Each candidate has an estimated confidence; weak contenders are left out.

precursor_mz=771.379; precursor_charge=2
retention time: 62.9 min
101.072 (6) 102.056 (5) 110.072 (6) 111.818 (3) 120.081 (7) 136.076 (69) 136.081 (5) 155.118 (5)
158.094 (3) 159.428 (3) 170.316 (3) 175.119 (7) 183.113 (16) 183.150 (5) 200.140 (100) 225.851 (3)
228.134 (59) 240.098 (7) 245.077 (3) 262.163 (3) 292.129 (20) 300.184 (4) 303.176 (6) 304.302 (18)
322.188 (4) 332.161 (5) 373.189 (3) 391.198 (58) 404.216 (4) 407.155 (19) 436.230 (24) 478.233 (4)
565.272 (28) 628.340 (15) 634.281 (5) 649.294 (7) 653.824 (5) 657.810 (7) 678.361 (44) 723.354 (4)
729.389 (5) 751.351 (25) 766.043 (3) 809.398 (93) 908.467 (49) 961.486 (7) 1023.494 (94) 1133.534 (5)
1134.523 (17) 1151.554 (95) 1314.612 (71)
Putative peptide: NLYQDVMLENFR
Match confidence: 99%
Molecular formula: C68H104N18O21S | Calculated mass: 1540.7344 Da | Observed mass: 1540.743 Da
Fragment assignments: {"200.140": "a2", "1151.554": "y9", "1023.494": "y8", "809.398": "y6", "1314.612": "y10", "136.076": "Y immonium", "228.134": "b2", "391.198": "b3", "908.467": "y7", "678.361": "y5", "565.272": "y4", "436.230": "y3", "292.129": "YQ internal", "407.155": "YQD internal", "1134.523": "y9-NH3", "175.119": "y1", "120.081": "F immonium", "649.294": "y10-NH3 2+", "657.810": "y10 2+", "101.072": "Q immonium", "634.281": "b5", "102.056": "E immonium", "1133.534": "y9-H2O", "322.188": "y2", "158.094": "y1-NH3", "373.189": "b3-H2O"}

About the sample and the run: Organism of origin: Homo sapiens. Sample conditions: strain: U2OS; material: cells; method: Q Exactive HF; fraction: F4. Precursor fragmentation: HCD.